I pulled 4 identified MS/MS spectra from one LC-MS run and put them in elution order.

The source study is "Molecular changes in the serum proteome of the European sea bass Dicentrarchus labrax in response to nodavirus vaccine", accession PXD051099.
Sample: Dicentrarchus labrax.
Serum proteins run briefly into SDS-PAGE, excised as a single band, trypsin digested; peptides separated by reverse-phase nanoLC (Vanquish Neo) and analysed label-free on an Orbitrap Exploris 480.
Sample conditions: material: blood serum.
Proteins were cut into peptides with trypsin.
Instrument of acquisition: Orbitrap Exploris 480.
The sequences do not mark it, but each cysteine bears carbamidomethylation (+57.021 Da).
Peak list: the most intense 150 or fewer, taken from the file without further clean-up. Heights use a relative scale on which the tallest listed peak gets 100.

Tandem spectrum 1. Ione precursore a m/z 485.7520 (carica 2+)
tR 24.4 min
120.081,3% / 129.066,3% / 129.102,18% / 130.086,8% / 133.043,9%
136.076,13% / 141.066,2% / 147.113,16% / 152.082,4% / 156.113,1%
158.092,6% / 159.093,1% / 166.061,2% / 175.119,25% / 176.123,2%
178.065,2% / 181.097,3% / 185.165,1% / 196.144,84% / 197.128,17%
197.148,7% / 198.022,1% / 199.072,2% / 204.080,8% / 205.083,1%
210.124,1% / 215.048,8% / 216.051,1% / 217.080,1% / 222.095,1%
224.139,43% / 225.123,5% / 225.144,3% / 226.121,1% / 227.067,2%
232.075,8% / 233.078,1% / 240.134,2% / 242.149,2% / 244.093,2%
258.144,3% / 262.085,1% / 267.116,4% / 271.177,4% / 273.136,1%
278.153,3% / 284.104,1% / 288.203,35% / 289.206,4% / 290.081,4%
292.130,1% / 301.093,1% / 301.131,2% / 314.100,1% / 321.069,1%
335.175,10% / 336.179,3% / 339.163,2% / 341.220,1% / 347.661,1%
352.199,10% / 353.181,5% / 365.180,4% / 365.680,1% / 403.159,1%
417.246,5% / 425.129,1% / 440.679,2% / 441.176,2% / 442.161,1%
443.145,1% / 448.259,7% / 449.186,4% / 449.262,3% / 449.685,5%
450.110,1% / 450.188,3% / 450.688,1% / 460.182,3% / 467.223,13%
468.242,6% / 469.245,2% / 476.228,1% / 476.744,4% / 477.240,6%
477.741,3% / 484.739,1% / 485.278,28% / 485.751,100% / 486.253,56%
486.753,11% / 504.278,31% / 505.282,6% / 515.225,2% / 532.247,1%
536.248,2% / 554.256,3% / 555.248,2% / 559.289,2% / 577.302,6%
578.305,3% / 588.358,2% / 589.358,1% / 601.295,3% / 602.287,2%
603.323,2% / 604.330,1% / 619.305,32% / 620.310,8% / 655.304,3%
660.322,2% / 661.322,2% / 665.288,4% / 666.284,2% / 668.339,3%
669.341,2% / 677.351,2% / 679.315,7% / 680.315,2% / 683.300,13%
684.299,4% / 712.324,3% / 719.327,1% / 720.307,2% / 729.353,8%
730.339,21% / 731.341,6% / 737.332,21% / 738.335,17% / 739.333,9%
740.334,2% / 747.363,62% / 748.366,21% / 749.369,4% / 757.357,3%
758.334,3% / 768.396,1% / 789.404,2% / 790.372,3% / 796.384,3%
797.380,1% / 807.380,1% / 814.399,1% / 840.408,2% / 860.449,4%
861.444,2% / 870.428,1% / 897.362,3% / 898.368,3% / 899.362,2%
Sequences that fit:
* ESHLSEIR | 0.95
Molecular formula: C40H67N13O15 | Precursor mass error: +1.5 ppm | Matched intensity: 32% | Organism: Dicentrarchus labrax
Explained peaks: y1 at 175.119, y2 at 288.203, y3 at 417.246, y4 at 504.278, b2 at 217.080, b4 at 467.223, b5 at 554.256, b6 at 683.300, b7 at 796.384, y1-NH3 at 158.092, y2-NH3 at 271.177, b2-H2O at 199.072, b5-H2O at 536.248, b6-H2O at 665.288, a6 at 655.304, prec-H2O++ at 476.744, prec-NH3++ at 477.240, prec++ at 485.751, y1 M+1 at 176.123, y2 M+1 at 289.206, prec-NH3++ M+1 at 477.741, prec++ M+1 at 486.253, prec++ M+2 at 486.753, y4 M+1 at 505.282, b6 M+1 at 684.299
Likely also present: ACCELGMK [z=2] - y1 at 147.113, b2 at 232.075, y2 at 278.153, y3 at 335.175, y4 at 448.259, y5 at 577.302, y6 at 737.332, y7 at 897.362

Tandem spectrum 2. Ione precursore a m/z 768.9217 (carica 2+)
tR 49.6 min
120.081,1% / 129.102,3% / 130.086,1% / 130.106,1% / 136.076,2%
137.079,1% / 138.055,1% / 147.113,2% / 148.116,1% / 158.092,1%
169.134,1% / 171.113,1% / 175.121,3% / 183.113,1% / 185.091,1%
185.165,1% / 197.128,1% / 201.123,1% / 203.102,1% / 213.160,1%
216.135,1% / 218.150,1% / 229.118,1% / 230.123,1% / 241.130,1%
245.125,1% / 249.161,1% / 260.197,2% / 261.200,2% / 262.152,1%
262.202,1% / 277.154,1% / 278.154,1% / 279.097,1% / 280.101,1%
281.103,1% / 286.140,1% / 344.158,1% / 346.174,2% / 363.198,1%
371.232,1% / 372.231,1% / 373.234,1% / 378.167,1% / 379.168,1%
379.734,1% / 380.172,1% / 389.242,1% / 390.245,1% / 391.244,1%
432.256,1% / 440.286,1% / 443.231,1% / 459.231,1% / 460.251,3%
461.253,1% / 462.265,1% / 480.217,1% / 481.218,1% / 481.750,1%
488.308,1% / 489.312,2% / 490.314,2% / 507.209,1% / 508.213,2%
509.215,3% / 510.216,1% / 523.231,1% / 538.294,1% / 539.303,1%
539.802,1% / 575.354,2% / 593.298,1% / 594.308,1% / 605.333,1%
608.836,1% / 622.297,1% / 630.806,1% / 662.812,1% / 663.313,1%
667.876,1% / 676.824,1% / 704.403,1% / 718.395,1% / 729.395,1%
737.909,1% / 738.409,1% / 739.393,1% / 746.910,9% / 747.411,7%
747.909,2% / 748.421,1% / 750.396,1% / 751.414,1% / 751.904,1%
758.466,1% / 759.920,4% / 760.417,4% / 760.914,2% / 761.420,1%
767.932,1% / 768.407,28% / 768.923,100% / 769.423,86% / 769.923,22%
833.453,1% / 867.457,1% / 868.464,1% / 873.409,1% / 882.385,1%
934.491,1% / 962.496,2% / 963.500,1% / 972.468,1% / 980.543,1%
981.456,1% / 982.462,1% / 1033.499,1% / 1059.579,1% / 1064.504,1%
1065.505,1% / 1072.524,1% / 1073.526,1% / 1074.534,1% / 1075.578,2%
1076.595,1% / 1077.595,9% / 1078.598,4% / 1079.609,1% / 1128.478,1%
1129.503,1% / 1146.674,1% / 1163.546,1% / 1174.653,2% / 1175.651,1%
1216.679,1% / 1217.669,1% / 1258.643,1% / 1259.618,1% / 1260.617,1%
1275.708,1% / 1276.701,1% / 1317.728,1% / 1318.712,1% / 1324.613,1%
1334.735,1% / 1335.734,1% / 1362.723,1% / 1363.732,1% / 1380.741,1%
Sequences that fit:
* TTTRPLYELVTSR | 0.99
Molecular formula: C67H113N19O22 | Precursor mass error: -1.2 ppm | Matched intensity: 71%
Explained peaks: y1 at 175.121, y2 at 262.152, y3 at 363.198, y4 at 462.265, y5 at 575.354, y6 at 704.403, y7 at 867.457, y8 at 980.543, y9 at 1077.595, y9++ at 539.303, y11 at 1334.735, y11++ at 667.876, y12++ at 718.395, b2 at 203.102, b4 at 460.251, b7 at 833.453, b8 at 962.496, b8++ at 481.750, b9 at 1075.578, b9++ at 538.294, b10 at 1174.653, b11 at 1275.708, b12 at 1362.723, y1-NH3 at 158.092, y2-NH3 at 245.125, y3-NH3 at 346.174, y9-H2O at 1059.579, y10-NH3 at 1216.679, y10-NH3++ at 608.836, y11-NH3 at 1317.728, b2-H2O at 185.091, b3-H2O at 286.140, b4-NH3 at 443.231, a4 at 432.256, prec-H2O++ at 759.920, prec++ at 768.923, int. VT-H2O at 183.113, int. LV-CO at 185.165, int. VT at 201.123, int. LV at 213.160, int. LY-CO at 249.161, int. LY at 277.154, Imm-Y at 136.076, Imm-Y M+1 at 137.079, b4 M+1 at 461.253, y9++ M+1 at 539.802, prec-H2O++ M+1 at 760.417, prec-H2O++ M+2 at 760.914, prec-H2O++ M+3 at 761.420, prec++ M+1 at 769.423, prec++ M+2 at 769.923, y7 M+1 at 868.464, b8 M+1 at 963.500, y9 M+1 at 1078.598, y9 M+2 at 1079.609, b10 M+1 at 1175.651, b11 M+1 at 1276.701, y11 M+1 at 1335.734, b12 M+1 at 1363.732

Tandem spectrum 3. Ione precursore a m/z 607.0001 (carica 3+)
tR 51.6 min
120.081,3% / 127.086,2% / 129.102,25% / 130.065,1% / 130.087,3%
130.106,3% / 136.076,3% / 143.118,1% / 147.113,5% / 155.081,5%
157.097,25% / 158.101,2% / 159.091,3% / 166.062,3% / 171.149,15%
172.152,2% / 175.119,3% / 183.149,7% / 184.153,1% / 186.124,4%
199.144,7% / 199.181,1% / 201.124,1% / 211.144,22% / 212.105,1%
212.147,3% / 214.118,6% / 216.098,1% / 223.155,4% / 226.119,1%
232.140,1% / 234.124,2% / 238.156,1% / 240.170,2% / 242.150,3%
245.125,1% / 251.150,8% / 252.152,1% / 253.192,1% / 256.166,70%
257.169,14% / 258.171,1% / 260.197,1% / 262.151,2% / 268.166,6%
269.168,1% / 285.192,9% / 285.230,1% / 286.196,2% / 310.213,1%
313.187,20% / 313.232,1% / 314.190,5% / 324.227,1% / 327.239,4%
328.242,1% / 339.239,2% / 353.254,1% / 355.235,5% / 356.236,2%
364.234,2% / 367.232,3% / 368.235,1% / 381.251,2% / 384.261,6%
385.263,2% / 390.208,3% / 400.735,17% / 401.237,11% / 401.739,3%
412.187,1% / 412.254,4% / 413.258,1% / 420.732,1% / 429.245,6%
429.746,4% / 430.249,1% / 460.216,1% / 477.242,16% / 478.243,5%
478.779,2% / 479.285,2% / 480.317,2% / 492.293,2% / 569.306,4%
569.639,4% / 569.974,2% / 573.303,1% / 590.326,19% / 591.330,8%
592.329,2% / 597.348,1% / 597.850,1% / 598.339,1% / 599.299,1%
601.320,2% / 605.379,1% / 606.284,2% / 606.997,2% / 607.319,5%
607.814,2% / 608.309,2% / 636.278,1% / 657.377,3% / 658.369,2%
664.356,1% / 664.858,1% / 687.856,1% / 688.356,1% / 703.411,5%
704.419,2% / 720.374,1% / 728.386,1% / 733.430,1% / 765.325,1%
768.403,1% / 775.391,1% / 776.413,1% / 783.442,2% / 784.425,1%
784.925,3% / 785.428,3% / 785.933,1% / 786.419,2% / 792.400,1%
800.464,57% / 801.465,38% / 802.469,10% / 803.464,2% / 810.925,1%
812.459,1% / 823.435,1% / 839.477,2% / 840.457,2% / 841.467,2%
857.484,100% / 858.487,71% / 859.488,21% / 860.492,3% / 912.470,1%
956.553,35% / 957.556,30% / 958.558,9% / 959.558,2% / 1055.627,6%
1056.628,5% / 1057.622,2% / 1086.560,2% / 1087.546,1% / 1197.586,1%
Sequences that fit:
* LHLQLQGDKEPNWLK | 0.90
Molecular formula: C83H131N23O23 | Precursor mass error: -0.2 ppm | Matched intensity: 11% | Organism: Dicentrarchus labrax
Explained peaks: y1 at 147.113, y2 at 260.197, y5 at 657.377, y6 at 786.419, y9 at 1086.560, y11++ at 664.356, y12++ at 728.386, y13++ at 784.925, y14+++ at 569.306, b2 at 251.150, b3 at 364.234, b4 at 492.293, b5 at 605.379, b6 at 733.430, y1-H2O at 129.102, y1-NH3 at 130.087, y3-NH3 at 429.245, y6-H2O at 768.403, y10-NH3 at 1197.586, y10-NH3++ at 599.299, y13-NH3++ at 776.413, b10-NH3++ at 573.303, a2 at 223.155, prec-NH3+++ at 601.320, prec+++ at 606.997, Imm-W at 159.091, y1-H2O M+1 at 130.106, b2 M+1 at 252.152, y3-NH3 M+1 at 430.249, y14+++ M+1 at 569.639, y14+++ M+2 at 569.974, y11++ M+1 at 664.858, y13++ M+1 at 785.428, y13++ M+2 at 785.933
Likely also present: GVVVGPILSQSR [z=2] - b2 at 157.097, y1 at 175.119, b3 at 256.166, y2 at 262.151, b4 at 355.235, y3 at 390.208, b5 at 412.254, y4 at 477.242, y5 at 590.326, y6 at 703.411, y7 at 800.464, y8 at 857.484, y9 at 956.553, y10 at 1055.627

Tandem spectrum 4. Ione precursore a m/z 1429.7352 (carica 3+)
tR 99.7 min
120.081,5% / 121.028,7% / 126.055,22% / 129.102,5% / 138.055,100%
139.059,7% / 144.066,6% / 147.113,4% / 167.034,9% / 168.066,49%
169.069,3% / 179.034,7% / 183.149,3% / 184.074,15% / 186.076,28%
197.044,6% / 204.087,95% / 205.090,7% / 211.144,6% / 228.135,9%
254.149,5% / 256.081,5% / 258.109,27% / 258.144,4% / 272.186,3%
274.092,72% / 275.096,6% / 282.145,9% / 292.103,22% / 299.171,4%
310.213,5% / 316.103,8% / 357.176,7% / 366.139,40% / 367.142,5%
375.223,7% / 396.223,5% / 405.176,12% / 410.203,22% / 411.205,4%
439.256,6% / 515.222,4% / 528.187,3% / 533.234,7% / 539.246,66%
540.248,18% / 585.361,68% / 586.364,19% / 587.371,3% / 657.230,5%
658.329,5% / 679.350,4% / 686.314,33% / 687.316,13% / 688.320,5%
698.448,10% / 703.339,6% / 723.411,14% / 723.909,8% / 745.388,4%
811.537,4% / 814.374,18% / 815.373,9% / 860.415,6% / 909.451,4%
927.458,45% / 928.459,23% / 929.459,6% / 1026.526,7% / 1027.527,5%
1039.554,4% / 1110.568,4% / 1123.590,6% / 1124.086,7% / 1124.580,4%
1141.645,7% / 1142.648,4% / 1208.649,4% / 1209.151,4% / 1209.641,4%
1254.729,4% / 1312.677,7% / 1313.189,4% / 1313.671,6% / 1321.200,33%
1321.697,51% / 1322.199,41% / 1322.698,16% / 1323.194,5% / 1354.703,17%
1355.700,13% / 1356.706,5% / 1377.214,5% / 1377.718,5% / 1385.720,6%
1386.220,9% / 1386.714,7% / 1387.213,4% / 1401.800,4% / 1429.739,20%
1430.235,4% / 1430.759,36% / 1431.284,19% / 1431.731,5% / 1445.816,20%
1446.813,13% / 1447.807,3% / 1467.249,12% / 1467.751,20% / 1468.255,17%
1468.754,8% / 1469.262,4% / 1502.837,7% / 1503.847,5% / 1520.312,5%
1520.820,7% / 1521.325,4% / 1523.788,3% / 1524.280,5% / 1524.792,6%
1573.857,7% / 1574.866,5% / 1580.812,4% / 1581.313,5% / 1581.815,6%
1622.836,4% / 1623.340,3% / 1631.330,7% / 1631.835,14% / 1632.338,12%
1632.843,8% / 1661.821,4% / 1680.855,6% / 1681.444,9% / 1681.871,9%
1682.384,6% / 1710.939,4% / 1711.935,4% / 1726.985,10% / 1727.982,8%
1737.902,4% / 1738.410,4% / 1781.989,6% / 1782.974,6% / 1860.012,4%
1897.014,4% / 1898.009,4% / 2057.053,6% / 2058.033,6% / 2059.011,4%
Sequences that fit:
* [Gln->pyro-Glu]-QAVQEFQIVTNIYEPQGISYVDAHATFLSNELLPLVEK | 0.99
Molecular formula: C197H300N46O61 | Precursor mass error: +1.2 ppm | Matched intensity: 51%
Explained peaks: y1 at 147.113, y3 at 375.223, y5 at 585.361, y6 at 698.448, y7 at 811.537, y10 at 1141.645, y11 at 1254.729, y12 at 1401.800, y13 at 1502.837, y15 at 1710.939, y16 at 1781.989, y17 at 1897.014, y20++ at 1123.590, y22++ at 1208.649, y24++ at 1321.200, y25++ at 1385.720, y26++ at 1467.249, y27++ at 1523.788, y28++ at 1580.812, y29++ at 1631.330, y30++ at 1680.855, b3 at 282.145, b4 at 410.203, b5 at 539.246, b6 at 686.314, b7 at 814.374, b8 at 927.458, b9 at 1026.526, b12 at 1354.703, y1-H2O at 129.102, y2-H2O at 258.144, y24-NH3++ at 1312.677, y29-NH3++ at 1622.836, b8-H2O at 909.451, a3 at 254.149, prec+++ at 1429.739, int. AVQ at 299.171, int. PLV at 310.213, int. VQE at 357.176, int. PQGI at 396.223, int. QEF at 405.176, int. PLVE at 439.256, int. QEFQ at 533.234, Imm-F at 120.081, b4 M+1 at 411.205, b5 M+1 at 540.248, y5 M+1 at 586.364, y5 M+2 at 587.371, b6 M+1 at 687.316, b6 M+2 at 688.320, b7 M+1 at 815.373, b8 M+1 at 928.459, b8 M+2 at 929.459, b9 M+1 at 1027.527, y20++ M+1 at 1124.086, y20++ M+2 at 1124.580, y10 M+1 at 1142.648, y22++ M+1 at 1209.151, y24-NH3++ M+1 at 1313.189, y24++ M+1 at 1321.697, y24++ M+2 at 1322.199, y24++ M+3 at 1322.698, b12 M+1 at 1355.700, b12 M+2 at 1356.706, y25++ M+1 at 1386.220, y25++ M+2 at 1386.714, y25++ M+3 at 1387.213, y26++ M+1 at 1467.751, y26++ M+2 at 1468.255, y26++ M+3 at 1468.754, y13 M+1 at 1503.847, y27++ M+1 at 1524.280, y27++ M+2 at 1524.792, y28++ M+1 at 1581.313, y28++ M+2 at 1581.815, y29-NH3++ M+1 at 1623.340, y29++ M+1 at 1631.835, y29++ M+2 at 1632.338, y29++ M+3 at 1632.843, y15 M+1 at 1711.935, y17 M+1 at 1898.009